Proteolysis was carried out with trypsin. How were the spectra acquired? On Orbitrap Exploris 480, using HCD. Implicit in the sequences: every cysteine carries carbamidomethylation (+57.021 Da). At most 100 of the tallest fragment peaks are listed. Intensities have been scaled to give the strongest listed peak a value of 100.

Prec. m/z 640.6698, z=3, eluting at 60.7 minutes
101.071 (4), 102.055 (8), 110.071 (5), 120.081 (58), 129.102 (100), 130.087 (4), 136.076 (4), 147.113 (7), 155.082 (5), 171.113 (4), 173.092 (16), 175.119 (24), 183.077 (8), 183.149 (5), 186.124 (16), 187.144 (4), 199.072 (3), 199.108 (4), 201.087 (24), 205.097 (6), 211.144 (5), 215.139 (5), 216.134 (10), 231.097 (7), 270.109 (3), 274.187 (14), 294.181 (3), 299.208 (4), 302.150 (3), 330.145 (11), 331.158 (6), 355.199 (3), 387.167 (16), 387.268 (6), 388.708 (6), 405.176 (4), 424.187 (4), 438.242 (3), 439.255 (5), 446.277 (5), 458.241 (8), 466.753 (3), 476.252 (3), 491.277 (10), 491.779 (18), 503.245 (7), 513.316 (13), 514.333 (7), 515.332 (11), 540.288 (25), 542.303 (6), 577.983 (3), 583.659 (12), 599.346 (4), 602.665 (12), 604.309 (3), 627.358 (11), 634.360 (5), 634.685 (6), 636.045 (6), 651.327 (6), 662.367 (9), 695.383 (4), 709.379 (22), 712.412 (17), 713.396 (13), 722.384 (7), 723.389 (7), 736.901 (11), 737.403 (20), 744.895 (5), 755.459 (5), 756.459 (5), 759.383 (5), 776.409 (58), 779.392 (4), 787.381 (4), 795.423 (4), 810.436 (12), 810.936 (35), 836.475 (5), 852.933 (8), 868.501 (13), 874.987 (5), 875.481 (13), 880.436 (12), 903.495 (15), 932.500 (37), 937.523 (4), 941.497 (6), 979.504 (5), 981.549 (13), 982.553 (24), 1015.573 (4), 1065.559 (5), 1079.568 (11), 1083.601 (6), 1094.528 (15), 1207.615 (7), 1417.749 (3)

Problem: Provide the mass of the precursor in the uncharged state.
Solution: From (m/z − 1.00728) × 3 we get 1918.988 Da.

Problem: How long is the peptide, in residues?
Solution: Its length is 17 residues.

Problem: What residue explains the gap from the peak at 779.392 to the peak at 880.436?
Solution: A gap of 101.044 fits threonine (T), residue mass 101.048.

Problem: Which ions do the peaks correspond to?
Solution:
- y1-H2O, 129.102
- immonium F, 120.081
- y12^2+, 709.379
- y9, 1094.528
- y7, 880.436
- b2, 216.134
- y15^2+, 852.933
- y10, 1207.615
- y1, 147.113
- b5, 503.245
- y5, 651.327
- b3, 331.158
- b9, 941.497
- immonium H, 110.071
- internal PLID, 439.255
- y8, 979.504
- y13^2+, 744.895
- y6, 779.392
- y14^2+, 795.423
- immonium Y, 136.076
- b2-NH3, 199.108
- b7-H2O, 695.383
- y1-NH3, 130.087
- immonium Q, 101.071
- y12, 1417.749
- y10^2+, 604.309
- y2, 294.181

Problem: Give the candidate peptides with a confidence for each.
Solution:
1) SKDTAPLIDVTQHGYFK | near certain
Probably mixed in: EAFGVNM(ox)QIVR [z=2] - y1 175.119, b2 201.087, y2 274.187, b4 405.176, y4 515.332, y5 662.367, y6 776.409, y7 875.481, y8 932.500, y9 1079.568